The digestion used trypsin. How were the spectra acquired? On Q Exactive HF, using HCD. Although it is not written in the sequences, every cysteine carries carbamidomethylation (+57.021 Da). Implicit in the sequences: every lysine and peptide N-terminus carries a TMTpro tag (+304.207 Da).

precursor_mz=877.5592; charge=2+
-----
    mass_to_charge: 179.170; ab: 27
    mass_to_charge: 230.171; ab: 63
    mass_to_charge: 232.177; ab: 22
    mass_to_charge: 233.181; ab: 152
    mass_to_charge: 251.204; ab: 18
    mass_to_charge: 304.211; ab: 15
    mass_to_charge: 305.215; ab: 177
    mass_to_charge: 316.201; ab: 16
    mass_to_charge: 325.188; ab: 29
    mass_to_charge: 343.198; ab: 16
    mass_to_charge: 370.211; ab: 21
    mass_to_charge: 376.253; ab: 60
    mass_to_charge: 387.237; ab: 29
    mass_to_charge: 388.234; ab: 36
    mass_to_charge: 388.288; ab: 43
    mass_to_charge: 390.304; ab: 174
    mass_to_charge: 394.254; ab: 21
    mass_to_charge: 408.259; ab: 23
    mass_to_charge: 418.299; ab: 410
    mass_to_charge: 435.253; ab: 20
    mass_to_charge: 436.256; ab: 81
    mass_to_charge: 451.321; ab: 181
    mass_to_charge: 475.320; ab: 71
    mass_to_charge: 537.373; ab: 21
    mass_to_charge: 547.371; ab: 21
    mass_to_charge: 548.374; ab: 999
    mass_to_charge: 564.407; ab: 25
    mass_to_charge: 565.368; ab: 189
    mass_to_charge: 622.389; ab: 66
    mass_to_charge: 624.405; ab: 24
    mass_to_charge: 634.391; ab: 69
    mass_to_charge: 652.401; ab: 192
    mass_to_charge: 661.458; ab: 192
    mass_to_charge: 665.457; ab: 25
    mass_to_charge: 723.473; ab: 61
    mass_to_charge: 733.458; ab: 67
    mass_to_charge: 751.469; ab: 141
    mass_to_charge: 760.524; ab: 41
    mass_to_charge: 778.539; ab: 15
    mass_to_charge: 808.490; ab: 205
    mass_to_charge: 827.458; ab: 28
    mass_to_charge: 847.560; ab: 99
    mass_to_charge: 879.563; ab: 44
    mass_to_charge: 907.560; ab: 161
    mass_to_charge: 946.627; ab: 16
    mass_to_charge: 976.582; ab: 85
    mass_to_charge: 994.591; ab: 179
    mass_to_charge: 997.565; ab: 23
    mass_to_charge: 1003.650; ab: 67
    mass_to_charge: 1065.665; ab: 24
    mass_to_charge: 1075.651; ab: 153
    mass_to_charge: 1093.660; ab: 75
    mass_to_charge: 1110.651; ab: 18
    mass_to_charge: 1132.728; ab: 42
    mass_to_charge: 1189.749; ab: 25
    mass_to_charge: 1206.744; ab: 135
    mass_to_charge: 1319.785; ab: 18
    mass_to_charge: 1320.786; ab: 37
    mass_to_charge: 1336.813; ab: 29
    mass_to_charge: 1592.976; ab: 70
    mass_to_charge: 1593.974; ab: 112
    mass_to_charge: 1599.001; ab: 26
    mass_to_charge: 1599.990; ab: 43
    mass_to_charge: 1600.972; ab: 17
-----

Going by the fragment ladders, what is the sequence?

The 2+ precursor ion, m/z 877.5592, has neutral mass 1753.104 Da.

For the y series, read from the C-terminus and start from water plus a proton (19.018):
y1 451.321: +432.303 = K(+304.21)
y2 548.374: +97.053 = P
y3 661.458: +113.084 = L/I
y4 760.524: +99.066 = V
y5 847.560: +87.036 = S
y6 946.627: +99.067 = V
y7 1003.650: +57.023 = G
y? 1189.749: +186.099 = perhaps W, or S + V (order unknown)
y? 1336.813: +147.064 = F
Going from the last y ion to the whole peptide (MH+): 417.30 = L/I with the terminal +304.21

From a start of one proton (1.007), the b ions read from the N-terminal end:
b1 418.299: +417.292 = L/I with the terminal +304.21
b2 565.368: +147.069 = F
b3 652.401: +87.033 = S
b4 751.469: +99.068 = V
b5 808.490: +57.021 = G
b6 907.560: +99.070 = V
b7 994.591: +87.031 = S
b8 1093.660: +99.069 = V
b9 1206.744: +113.084 = L/I
Last b ion to MH+ minus water: 529.36 = perhaps K(+304.21) + P (order unknown)

The match is the peptide IFSVGVSVLPK. Its calculated mass is 1753.100 Da. These steps cannot tell L from I.

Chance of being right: 0.99
Peak identities: whole tag = 305.215 | internal SVGV = 343.198 | a1 = 390.304 | b1 = 418.299 | y1 = 451.321 | a2 = 537.373 | y2 = 548.374 | b2 = 565.368 | a3 = 624.405 | b3-H2O = 634.391 | b3 = 652.401 | y3 = 661.458 | a4 = 723.473 | b4-H2O = 733.458 | b4 = 751.469 | y4 = 760.524 | b5 = 808.490 | y5 = 847.560 | a6 = 879.563 | b6 = 907.560 | y6 = 946.627 | b7-H2O = 976.582 | b7 = 994.591 | y7 = 1003.650 | a8 = 1065.665 | b8-H2O = 1075.651 | b8 = 1093.660 | y9 = 1189.749 | b9 = 1206.744 | y10-NH3 = 1319.785 | y10 = 1336.813